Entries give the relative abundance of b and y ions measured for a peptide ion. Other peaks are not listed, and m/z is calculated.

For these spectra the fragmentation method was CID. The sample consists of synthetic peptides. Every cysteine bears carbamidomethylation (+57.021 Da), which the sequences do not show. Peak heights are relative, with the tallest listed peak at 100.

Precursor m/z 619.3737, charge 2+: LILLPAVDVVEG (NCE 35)
205.082 6 y_2
227.175 6 b_2
304.150 6 y_3
340.259 21 b_3
403.219 4 y_4
453.344 38 b_4
518.246 79 y_5
550.396 3 b_5
688.351 3 y_7
720.502 100 b_7
785.404 62 y_8
835.529 6 b_8
898.488 8 y_9
934.597 13 b_9
1011.572 3 y_10
1033.666 38 b_10

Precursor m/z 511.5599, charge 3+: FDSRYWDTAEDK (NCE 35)
253.622 2 b_4^2
262.140 13 y_2
263.103 25 b_2
282.137 4 y_5^2
335.153 1 b_5^2
339.651 3 y_6^2
350.135 2 b_3
391.182 7 y_3
428.193 21 b_6^2
432.690 22 y_7^2
462.219 18 y_4
485.706 24 b_7^2
536.230 9 b_8^2
563.267 33 y_5
571.749 4 b_9^2
592.273 3 y_9^2
635.789 100 y_10^2
636.270 89 b_10^2
669.299 4 b_5
678.294 30 y_6
693.302 54 y_11^2
693.784 43 b_11^2
855.378 4 b_6
864.373 3 y_7
970.405 5 b_7

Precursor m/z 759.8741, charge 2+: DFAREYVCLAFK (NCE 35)
263.103 1 b_2
294.181 17 y_2
365.218 12 y_3
441.211 1 b_7^2
478.302 3 y_4
490.241 3 b_4
521.227 6 b_8^2
577.769 5 b_9^2
593.308 2 y_9^2
613.287 4 b_10^2
619.283 5 b_5
628.826 3 y_10^2
638.333 16 y_5
702.361 100 y_11^2
737.401 9 y_6
782.347 4 b_6
881.415 18 b_7
900.465 6 y_7
1029.507 7 y_8
1041.446 16 b_8
1154.530 16 b_9
1185.609 1 y_9
1225.567 49 b_10
1372.635 23 b_11